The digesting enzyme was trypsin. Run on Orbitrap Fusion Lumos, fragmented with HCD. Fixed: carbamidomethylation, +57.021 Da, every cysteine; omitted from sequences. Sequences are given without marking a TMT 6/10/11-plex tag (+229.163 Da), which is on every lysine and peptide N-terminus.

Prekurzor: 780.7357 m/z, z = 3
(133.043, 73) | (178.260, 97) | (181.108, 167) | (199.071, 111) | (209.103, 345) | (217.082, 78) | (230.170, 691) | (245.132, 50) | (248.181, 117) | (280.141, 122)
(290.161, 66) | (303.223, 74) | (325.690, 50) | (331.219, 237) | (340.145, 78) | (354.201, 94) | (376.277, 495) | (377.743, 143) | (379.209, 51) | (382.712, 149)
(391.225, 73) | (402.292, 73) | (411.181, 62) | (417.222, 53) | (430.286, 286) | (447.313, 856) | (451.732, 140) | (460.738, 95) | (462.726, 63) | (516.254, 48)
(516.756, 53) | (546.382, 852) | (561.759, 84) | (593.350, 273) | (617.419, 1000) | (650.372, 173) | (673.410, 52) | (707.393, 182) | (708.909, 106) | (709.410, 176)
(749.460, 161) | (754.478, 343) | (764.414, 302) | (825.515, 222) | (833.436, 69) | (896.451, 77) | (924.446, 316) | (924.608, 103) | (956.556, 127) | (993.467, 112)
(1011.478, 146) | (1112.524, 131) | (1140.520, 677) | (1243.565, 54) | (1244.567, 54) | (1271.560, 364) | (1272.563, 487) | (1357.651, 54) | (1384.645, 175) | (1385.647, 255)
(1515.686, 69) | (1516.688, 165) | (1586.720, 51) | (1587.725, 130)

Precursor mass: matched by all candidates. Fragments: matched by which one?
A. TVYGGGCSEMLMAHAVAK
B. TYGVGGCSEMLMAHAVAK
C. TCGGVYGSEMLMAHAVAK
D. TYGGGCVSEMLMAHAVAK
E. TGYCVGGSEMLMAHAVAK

A (TVYGGGCSEMLMAHAVAK). How many b and y ions match? 21 for A, 19 for B, 16 for C, 16 for D and 16 for E.

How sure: almost certain
Peaks accounted for:
m/z 133.043: imm C(cam)
m/z 181.108: internal-AH-CO
m/z 199.071: internal-SE-H2O
m/z 209.103: internal-AH
m/z 217.082: internal-SE
m/z 230.170: tag ion
m/z 245.132: internal-ML
m/z 280.141: internal-AHA
m/z 303.223: a1
m/z 331.219: b1
m/z 340.145: internal-MAH
m/z 376.277: y1
m/z 377.743: y5++
m/z 379.209: internal-AHAV
m/z 402.292: a2
m/z 411.181: internal-MAHA
m/z 430.286: b2
m/z 447.313: y2
m/z 546.382: y3
m/z 593.350: b3
m/z 617.419: y4
m/z 650.372: b4
m/z 707.393: b5
m/z 754.478: y5
m/z 764.414: b6
m/z 825.515: y6
m/z 896.451: a7
m/z 924.446: b7
m/z 956.556: y7
m/z 993.467: b8-H2O
m/z 1011.478: b8
m/z 1112.524: a9
m/z 1140.520: b9
m/z 1243.565: a10
m/z 1244.567: a10 iso1
m/z 1271.560: b10
m/z 1272.563: b10 iso1
m/z 1384.645: b11
m/z 1385.647: b11 iso1
m/z 1515.686: b12
m/z 1586.720: b13